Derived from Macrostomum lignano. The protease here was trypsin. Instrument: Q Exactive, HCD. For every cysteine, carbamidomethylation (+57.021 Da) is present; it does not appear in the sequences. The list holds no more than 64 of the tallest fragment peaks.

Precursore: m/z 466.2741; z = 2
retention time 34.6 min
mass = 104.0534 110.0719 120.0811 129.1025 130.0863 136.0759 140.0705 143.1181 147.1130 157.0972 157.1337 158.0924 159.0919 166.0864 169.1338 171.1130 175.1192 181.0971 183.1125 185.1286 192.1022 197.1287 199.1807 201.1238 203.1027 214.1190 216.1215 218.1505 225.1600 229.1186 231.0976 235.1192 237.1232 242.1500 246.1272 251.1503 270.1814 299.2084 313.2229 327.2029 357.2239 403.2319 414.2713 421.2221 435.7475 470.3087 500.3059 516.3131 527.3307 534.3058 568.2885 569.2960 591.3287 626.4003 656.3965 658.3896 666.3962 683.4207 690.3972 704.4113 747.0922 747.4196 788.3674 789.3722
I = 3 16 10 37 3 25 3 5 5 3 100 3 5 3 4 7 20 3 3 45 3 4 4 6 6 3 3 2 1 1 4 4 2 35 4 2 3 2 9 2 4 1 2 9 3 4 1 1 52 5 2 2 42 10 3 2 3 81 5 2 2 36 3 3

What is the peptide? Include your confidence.
ALGVGLVM[Oxidation]R (99%)

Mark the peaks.
157.1337 = a2, 683.4207 = y7-CH4SO, 527.3307 = y5-CH4SO, 185.1286 = b2, 591.3287 = y5, 129.1025 = GV-CO internal, 747.4196 = y7, 242.1500 = b3, 175.1192 = y1, 626.4003 = y6-CH4SO, 421.2221 = y3, 171.1130 = LG internal, 690.3972 = y6, 143.1181 = LG-CO internal, 534.3058 = y4, 470.3087 = y4-CH4SO, 357.2239 = y3-CH4SO, 157.0972 = GV internal, 214.1190 = GVG internal, 158.0924 = y1-NH3, 104.0534 = Imm-M, 270.1814 = LGV internal, 327.2029 = LGVG internal

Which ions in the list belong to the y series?
y1, y3, y4, y5, y6 and y7.

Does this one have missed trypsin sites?
None.